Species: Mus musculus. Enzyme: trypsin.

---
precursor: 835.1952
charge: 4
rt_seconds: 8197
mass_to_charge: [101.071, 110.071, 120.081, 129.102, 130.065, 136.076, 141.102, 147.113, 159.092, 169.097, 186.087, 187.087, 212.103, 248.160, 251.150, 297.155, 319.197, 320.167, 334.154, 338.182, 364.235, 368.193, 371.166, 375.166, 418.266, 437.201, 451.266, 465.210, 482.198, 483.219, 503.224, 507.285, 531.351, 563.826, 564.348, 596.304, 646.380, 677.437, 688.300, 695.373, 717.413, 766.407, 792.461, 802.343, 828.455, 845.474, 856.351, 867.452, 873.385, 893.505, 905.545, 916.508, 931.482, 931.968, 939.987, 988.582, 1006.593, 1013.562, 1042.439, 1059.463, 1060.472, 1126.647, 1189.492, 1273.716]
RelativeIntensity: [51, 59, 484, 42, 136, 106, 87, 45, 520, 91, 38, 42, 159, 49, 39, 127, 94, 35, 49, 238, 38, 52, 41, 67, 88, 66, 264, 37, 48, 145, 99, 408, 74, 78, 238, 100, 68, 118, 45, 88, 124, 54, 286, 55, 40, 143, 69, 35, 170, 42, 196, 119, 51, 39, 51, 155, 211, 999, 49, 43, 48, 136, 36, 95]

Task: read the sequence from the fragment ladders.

The 4+ precursor ion, m/z 835.1952, has neutral mass 3336.752 Da.

Take water plus a proton (19.018) as the start and read the y series from the C-terminus:
y1 147.113: +128.095 = K
y2 248.160: +101.047 = T
y3 319.197: +71.037 = A
y4 418.266: +99.069 = V
y5 531.351: +113.085 = L/I
y6 646.380: +115.029 = D
y7 717.413: +71.033 = A
y8 845.474: +128.061 = Q
y9 916.508: +71.034 = A
y10 1013.562: +97.054 = P
y11 1126.647: +113.085 = L/I
y12 1273.716: +147.069 = F
MH+ minus the last y ion: 2064.04 = a gap that this step does not resolve

The b-ion series, read from the N-terminus, with a start of 1.007 (one proton):
b(n) 338.182: +337.175 = a gap that this step does not resolve
b(n) 451.266: +113.084 = L/I
b(n) 564.348: +113.082 = L/I
b(n) 677.437: +113.089 = L/I
b(n) 792.461: +115.024 = D
b(n) 905.545: +113.084 = L/I
b(n) 1006.593: +101.048 = T

Across the two ladders, b 1006.593 to the complement of y 1273.716: 1058.46 = a gap that this step does not resolve

From these steps alone: {337.175}LLLDLT{1058.46}FLPAQADLVATK. Mass does not tell L from I, so L stands for either.

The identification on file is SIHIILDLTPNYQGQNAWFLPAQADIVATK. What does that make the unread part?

337.175 = SIH (calculated 337.175)
1058.46 = PNYQGQNAW (calculated 1058.457)
Whole peptide: calculated 3336.751 Da, measured 3336.752.

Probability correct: 0.99
Peak identities:
101.071 → Imm-Q
110.071 → Imm-H
120.081 → Imm-F
129.102 → y1-18
136.076 → Imm-Y
141.102 → internal-PA-28
147.113 → y1
159.092 → Imm-W
169.097 → internal-PA
186.087 → internal-QG
212.103 → internal-PN
248.160 → y2
251.150 → internal-IH
297.155 → internal-PAQ
319.197 → y3
334.154 → internal-WF
338.182 → b3
364.235 → internal-IHI
368.193 → internal-PAQA
371.166 → internal-GQNA
375.166 → internal-PNY
418.266 → y4
451.266 → b4
483.219 → internal-PAQAD
503.224 → internal-PNYQ
507.285 → y10(2+)
531.351 → y5
563.826 → y11(2+)
564.348 → b5
596.304 → internal-PAQADI
646.380 → y6
677.437 → b6
688.300 → internal-PNYQGQ
717.413 → y7
792.461 → b7
845.474 → y8
905.545 → b8
916.508 → y9
931.482 → b17-17(2+)
939.987 → b17(2+)
988.582 → b9-18
1006.593 → b9
1013.562 → y10
1126.647 → y11
1273.716 → y12